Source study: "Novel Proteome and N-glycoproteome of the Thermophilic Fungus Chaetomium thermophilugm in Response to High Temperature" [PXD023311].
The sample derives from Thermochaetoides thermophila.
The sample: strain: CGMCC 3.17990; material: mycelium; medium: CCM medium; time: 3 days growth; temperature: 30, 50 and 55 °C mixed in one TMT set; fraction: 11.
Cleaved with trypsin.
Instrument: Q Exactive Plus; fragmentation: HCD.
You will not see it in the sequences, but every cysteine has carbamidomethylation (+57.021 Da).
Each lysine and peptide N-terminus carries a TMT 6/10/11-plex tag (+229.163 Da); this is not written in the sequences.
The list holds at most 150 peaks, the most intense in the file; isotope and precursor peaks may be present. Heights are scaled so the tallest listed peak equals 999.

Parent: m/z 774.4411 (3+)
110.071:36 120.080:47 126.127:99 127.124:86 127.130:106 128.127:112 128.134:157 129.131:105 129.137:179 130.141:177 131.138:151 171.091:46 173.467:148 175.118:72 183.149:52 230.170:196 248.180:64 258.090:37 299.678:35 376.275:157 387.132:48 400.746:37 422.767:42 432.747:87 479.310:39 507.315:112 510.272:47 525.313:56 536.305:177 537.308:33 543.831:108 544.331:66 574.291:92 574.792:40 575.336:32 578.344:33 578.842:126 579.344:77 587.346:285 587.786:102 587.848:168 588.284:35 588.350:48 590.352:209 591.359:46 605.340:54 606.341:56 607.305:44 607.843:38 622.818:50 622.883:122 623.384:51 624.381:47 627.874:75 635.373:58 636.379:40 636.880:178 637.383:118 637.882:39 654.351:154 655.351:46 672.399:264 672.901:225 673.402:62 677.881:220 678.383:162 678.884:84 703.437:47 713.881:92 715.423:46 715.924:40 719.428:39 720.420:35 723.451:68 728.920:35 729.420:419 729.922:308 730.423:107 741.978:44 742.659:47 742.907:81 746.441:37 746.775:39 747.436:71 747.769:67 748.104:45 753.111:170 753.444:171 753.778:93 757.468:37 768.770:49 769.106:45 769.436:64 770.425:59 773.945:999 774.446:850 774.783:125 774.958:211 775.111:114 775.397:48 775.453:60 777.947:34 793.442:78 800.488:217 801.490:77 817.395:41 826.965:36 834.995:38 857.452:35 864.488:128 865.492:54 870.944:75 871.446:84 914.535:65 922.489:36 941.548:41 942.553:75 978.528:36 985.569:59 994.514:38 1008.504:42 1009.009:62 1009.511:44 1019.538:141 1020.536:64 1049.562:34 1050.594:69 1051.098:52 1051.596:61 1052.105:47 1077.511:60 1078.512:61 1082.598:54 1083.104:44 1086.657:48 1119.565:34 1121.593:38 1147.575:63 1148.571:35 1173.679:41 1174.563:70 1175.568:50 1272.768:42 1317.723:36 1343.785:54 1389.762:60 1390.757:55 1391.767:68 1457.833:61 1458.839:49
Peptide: QKELESVANPIM(ox)MK
Confidence: 98%
Modifications: oxidation on M12 | Molecular formula: C93[13C]12H180N21[15N]3O29S2 | Explained intensity: 54% | Bonds covered: 11 of 13 | Species: Chaetomium thermophilum | Precursor neutral mass: 2320.301 Da
Peak annotations: 126.127 = tag reporter, 127.124 = tag reporter, 127.130 = tag reporter, 128.127 = tag reporter, 128.134 = tag reporter, 129.131 = tag reporter, 129.137 = tag reporter, 130.141 = tag reporter, 131.138 = tag reporter, 230.170 = cleaved tag, 376.275 = y1, 400.746 = y5-CH4SO++, 422.767 = b3++, 432.747 = y5++, 479.310 = b4++, 507.315 = y2, 543.831 = b5++, 544.331 = b5++ iso1, 578.344 = b6-H2O++, 587.346 = b6++, 587.848 = b6++ iso1, 588.350 = b6++ iso2, 590.352 = y3-CH4SO, 591.359 = y3-CH4SO iso1, 627.874 = b7-H2O++, 636.880 = b7++, 637.383 = b7++ iso1, 637.882 = b7++ iso2, 654.351 = y3, 655.351 = y3 iso1, 672.399 = b8++, 672.901 = b8++ iso1, 673.402 = b8++ iso2, 703.437 = y4-CH4SO, 720.420 = b9-H2O++, 729.420 = b9++, 729.922 = b9++ iso1, 730.423 = b9++ iso2, 753.111 = prec-CH4SO+++, 753.444 = prec-CH4SO+++ iso1, 753.778 = prec-CH4SO+++ iso2, 768.770 = prec-NH3+++, 769.106 = prec-NH3+++ iso1, 769.436 = prec-NH3+++ iso2, 774.446 = prec+++, 774.783 = prec+++ iso1, 775.111 = prec+++ iso2, 777.947 = b10++, 800.488 = y5-CH4SO, 801.490 = y5-CH4SO iso1, 864.488 = y5, 865.492 = y5 iso1, 914.535 = y6-CH4SO, 978.528 = y6, 985.569 = y7-CH4SO, 1049.562 = y7, 1086.657 = b5, 1173.679 = b6, 1343.785 = b8, 1457.833 = b9, 1458.839 = b9 iso1